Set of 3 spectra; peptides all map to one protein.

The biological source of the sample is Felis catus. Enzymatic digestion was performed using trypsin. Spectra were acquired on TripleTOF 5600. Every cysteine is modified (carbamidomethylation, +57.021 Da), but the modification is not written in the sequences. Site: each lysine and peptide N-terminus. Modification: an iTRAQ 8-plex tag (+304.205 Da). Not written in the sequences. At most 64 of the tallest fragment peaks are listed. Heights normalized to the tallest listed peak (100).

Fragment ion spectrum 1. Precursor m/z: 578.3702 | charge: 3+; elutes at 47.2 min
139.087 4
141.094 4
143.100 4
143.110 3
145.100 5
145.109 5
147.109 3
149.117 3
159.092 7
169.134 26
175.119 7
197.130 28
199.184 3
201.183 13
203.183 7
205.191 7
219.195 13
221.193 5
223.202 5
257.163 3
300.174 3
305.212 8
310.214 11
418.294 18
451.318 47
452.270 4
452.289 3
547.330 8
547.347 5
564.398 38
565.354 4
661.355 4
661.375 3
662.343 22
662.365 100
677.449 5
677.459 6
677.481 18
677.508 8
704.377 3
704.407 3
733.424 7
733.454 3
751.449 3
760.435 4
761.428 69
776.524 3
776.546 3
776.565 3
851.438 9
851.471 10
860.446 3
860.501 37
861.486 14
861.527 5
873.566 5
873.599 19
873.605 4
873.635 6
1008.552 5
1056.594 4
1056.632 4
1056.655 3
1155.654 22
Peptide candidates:
1) LEDVVPVILK [confident, 99%]
Interpreted peaks: 451.318 (y1), 564.398 (y2), 677.481 (y3), 776.546 (y4), 873.605 (y5), 418.294 (b1), 547.347 (b2), 662.365 (b3), 761.428 (b4), 860.501 (b5), 1056.632 (b7), 169.134 (internal-VP-CO), 197.130 (internal-VP), 310.214 (internal-PVI), 305.212 (intact tag)

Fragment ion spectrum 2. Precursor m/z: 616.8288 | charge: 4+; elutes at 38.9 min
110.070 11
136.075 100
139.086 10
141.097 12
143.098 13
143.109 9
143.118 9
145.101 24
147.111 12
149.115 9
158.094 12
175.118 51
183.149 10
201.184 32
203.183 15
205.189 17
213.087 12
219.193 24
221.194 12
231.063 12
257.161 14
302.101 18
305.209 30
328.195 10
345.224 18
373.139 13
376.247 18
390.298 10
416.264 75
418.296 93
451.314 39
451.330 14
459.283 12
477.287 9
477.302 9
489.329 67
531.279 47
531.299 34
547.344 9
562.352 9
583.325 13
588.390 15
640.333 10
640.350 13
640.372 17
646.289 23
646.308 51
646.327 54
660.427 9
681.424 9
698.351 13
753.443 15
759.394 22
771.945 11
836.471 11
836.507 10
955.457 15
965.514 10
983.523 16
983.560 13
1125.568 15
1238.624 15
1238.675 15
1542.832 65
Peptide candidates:
1) LAVQEDRPITDYLDDAAVR [confident, 99%]
Interpreted peaks: 175.118 (y1), 345.224 (y3), 416.264 (y4), 531.279 (y5), 646.308 (y6), 759.394 (y7), 418.296 (b1), 489.329 (b2), 588.390 (b3), 1542.832 (b11), 158.094 (y1-NH3), 257.161 (y2-NH3), 328.195 (y3-NH3), 390.298 (a1), 136.075 (Imm-Y), 305.209 (intact tag)

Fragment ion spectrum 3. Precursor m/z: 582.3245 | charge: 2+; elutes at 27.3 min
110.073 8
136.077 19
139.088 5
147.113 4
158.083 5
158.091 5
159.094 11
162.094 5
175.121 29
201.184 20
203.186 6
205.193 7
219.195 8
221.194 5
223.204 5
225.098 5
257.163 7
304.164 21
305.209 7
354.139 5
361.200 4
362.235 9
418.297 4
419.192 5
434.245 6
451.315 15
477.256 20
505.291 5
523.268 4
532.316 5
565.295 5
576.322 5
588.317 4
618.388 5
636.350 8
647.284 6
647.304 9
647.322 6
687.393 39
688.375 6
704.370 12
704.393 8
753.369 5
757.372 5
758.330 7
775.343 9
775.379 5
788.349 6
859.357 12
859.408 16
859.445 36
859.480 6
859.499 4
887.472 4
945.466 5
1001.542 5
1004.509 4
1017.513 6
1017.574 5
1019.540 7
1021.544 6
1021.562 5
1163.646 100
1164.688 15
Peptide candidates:
1) GDVGAWVR [fairly confident, 95%]
Interpreted peaks: 175.121 (y1), 588.317 (y5), 687.393 (y6), 362.235 (b1), 477.256 (b2), 576.322 (b3), 704.393 (b5), 158.091 (y1-NH3), 257.163 (y2-NH3), 1163.646 (parent), 159.094 (Imm-W)

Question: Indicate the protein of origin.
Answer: Tubulin-specific chaperone D (TBCD, A0ABI7WK70).

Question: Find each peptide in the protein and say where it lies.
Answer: LEDVVPVILK (437-446), LAVQEDRPITDYLDDAAVR (635-653), GDVGAWVR (866-873).

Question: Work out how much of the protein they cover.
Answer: They cover 37 of 1349 residues (3%).